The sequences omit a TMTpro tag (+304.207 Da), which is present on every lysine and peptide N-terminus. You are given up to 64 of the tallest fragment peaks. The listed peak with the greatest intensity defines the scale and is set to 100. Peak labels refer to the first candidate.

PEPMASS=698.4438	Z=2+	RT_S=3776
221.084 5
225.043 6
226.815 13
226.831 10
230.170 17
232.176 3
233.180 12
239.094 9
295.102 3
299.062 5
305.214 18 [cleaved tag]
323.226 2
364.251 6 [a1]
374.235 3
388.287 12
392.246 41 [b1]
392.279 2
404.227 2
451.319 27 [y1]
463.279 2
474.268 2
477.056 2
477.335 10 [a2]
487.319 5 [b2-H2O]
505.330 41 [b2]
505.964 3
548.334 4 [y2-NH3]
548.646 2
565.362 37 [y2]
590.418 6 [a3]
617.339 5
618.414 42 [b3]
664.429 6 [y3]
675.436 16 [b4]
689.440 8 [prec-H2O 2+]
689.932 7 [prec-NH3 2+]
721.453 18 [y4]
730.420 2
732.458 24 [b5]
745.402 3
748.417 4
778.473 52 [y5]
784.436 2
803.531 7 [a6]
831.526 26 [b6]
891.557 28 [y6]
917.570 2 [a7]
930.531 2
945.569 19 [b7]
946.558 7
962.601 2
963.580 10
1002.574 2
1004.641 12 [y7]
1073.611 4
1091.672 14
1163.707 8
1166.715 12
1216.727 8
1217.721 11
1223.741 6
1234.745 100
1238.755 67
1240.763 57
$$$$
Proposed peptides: {"SLLGGVNK": "very high, 99%"}
Precursor mass error: -0.9 ppm; Share of listed intensity explained: 51%; Backbone bonds with an ion: 7 of 7; Protein match: Alpha-beta hydrolase superfamily protein (Bd0201, Q6MR93); Residues: 139-146; Protein's organism: Bdellovibrio bacteriovorus; Observed mass: 1394.873 Da; Order taken from the database: none

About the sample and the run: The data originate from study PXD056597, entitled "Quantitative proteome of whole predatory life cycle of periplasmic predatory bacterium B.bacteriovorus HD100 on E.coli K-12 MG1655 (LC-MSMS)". The analysed material came from Bdellovibrio bacteriovorus HD100. Experimental condition: strain: HD100 and K-12 MG1655; material: cell pellet; genotype: wild type; medium: Ca/HEPES buffer. The digesting enzyme was trypsin. For these measurements the instrument was Orbitrap Fusion Lumos.